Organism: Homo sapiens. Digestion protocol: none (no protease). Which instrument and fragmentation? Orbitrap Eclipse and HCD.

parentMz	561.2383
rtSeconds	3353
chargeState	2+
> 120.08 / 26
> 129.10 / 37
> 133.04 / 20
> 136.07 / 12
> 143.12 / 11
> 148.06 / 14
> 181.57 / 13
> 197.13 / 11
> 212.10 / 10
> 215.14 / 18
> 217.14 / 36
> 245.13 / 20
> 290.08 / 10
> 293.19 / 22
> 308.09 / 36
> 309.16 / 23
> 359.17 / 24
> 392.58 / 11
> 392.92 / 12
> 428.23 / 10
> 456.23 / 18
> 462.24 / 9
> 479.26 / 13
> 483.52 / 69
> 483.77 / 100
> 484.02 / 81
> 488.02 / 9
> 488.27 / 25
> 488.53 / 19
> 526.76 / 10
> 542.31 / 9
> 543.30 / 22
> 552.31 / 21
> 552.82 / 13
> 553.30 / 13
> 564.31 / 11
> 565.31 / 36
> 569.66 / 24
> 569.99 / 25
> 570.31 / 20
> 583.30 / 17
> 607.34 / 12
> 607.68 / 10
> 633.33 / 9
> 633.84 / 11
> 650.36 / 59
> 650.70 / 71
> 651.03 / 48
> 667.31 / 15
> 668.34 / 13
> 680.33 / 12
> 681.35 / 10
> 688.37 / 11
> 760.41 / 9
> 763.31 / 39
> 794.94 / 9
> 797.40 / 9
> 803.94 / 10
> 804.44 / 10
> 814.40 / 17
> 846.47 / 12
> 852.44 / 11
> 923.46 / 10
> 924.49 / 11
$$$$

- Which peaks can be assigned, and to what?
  {"120.08": "imm. F", "133.04": "imm. C(cam)", "148.06": "y1", "217.14": "a2", "245.13": "b2", "290.08": "y2-H2O", "308.09": "y2", "359.17": "b3", "456.23": "b4", "667.31": "b6", "763.31": "y6", "814.40": "b7"}

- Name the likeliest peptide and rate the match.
  MLNPPNFC[Carbamidomethyl]E
ID confidence: 99%
Not ruled out: n/a

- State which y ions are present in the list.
  y1, y2 and y6.